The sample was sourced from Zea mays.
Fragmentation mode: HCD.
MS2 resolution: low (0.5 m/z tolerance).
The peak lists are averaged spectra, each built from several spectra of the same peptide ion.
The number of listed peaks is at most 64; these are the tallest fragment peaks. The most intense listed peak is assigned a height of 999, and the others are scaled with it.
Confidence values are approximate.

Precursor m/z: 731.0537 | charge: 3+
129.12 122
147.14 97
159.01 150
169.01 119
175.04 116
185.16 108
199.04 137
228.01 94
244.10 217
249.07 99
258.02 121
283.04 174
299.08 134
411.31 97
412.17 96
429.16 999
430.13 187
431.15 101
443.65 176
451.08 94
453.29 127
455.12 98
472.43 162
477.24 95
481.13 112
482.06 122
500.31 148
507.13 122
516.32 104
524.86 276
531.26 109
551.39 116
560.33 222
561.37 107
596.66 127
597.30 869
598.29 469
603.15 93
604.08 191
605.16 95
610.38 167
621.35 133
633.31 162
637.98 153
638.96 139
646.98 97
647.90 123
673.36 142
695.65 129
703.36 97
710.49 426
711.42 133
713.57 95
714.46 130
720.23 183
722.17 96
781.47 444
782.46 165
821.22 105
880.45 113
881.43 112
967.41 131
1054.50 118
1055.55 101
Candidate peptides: {"QHVGAQVTTGSASSVALPAPGQK": "firm"}
Peaks accounted for:
  147.14 y1
  249.07 b2-NH3
  411.31 b8^2+ or y4-H2O
  429.16 y4
  430.13 y4 iso1
  500.31 y5
  597.30 y6
  621.35 b6
  703.36 b7-NH3
  710.49 y7
  711.42 y7 iso1
  720.23 b7
  781.47 y8
  782.46 y8 iso1
  821.22 b8
  880.45 y9
  967.41 y10
  1054.50 y11